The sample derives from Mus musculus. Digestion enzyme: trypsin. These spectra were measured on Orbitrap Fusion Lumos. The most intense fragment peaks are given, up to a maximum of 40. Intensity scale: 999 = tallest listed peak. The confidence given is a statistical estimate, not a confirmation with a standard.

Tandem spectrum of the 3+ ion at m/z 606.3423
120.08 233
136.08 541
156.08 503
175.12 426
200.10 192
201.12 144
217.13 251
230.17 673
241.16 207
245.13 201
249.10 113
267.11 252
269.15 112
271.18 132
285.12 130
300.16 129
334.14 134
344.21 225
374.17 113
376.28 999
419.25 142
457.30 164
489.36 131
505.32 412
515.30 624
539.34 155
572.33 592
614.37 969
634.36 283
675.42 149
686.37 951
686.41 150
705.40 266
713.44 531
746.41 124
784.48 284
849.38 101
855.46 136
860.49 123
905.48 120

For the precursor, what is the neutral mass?
By the relation M = (m/z − 1.00728) × 3, M is 1816.005 Da.

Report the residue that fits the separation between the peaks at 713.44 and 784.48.
The two peaks differ by 71.04; this matches alanine (A), residue mass 71.04.

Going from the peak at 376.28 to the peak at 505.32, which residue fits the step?
For a gap of 129.04, the match is glutamate (E), with residue mass 129.04.

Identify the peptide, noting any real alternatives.
1) [+229.1629]-VADVVAQAEAEEK[+229.1629] 99%

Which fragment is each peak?
y1 376.28, b4 614.37, intact tag 230.17, b3 515.30, b5 713.44, y2 505.32, b6 784.48, y3 634.36, y4 705.40, y6 905.48